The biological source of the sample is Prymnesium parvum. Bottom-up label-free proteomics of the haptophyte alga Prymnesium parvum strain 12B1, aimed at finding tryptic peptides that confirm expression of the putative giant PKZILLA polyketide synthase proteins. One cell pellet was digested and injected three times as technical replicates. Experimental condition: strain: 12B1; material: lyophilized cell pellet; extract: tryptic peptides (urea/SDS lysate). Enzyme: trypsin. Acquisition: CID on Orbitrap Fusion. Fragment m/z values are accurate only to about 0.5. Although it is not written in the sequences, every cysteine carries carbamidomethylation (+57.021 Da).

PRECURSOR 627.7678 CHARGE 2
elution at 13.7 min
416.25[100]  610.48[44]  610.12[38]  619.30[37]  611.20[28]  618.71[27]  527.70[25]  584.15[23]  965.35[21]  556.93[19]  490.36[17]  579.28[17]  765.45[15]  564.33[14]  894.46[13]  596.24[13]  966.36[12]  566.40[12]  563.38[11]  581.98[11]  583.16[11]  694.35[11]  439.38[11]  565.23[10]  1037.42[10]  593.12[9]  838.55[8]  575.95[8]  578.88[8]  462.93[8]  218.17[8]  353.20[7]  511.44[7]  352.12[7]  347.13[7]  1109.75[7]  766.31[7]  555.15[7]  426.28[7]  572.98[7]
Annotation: 218.17 [y(2)], 347.13 [y(3)], 694.35 [y(6)], 765.45 [y(7)], 894.46 [y(8)], 965.35 [y(9)], 556.93 [y(10)++], 490.36 [b(5)], 1037.42 [b(10)], 618.71 [precursor-H2O++], 766.31 [y(7) isotope], 966.36 [y(9) isotope]
Best hit: AAM[Oxidation]AEAM[Oxidation]EAEAK
Confidence in the match: 0.99
Mods: oxidation on M3 and oxidation on M7; Error: -4.6 ppm; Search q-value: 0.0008; Protein match: Uncharacterized protein (AB1Y20_006950, A0AB34J362); Location: 466-477; Protein's organism: Prymnesium parvum; Measured neutral mass: 1253.521 Da; Order taken from the database: M7-A9, A11-K12